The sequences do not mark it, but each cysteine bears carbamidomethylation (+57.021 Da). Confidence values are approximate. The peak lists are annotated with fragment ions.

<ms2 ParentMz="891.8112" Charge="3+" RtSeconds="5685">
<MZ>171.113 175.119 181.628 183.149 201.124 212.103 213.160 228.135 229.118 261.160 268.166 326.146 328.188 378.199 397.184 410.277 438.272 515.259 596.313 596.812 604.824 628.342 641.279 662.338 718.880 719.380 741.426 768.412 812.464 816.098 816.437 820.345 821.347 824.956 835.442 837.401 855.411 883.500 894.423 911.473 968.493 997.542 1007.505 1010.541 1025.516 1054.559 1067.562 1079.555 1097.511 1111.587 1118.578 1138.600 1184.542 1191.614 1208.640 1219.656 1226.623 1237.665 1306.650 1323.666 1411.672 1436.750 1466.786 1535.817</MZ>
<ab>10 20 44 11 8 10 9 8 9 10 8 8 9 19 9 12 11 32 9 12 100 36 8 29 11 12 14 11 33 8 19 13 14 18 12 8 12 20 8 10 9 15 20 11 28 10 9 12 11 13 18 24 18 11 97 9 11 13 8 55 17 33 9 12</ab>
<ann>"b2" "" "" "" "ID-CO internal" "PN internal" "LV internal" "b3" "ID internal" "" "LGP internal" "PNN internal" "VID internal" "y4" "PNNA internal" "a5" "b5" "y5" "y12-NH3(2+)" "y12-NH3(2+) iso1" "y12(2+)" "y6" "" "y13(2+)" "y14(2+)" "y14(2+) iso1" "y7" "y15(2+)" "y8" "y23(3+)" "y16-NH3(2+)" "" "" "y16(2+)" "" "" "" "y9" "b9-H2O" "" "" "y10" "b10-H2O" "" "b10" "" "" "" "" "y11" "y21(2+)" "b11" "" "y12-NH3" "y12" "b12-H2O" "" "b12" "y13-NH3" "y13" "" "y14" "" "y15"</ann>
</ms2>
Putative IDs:
- GLGPIEEDTILVIDPNNAAILHSSGK - 99%
PTMs: none; Error: +3.6 ppm; Explained intensity: 76%; Source protein: Peptidylglycine alpha-amidating monooxygenase (Pam, A0A8C2LX73); Protein positions: 551-576; Observed mass: 2672.412 Da; Residues whose order the peaks leave open: G1-L2, P4-I5, E6-I10, S23-K26

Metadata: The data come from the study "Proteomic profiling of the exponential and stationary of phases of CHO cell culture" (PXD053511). This sample is of Cricetulus griseus origin. Recorded for this sample: strain: CHO-K1GS (non-antibody producing); material: cell pellet; medium: CD FortiCHO with 4 mM L-glutamine; treatment: cycloheximide before harvest; dose: 100 µg/ml for 5 min; time: 96 h (exponential phase). The protease used was trypsin. Acquired on Orbitrap Eclipse with HCD.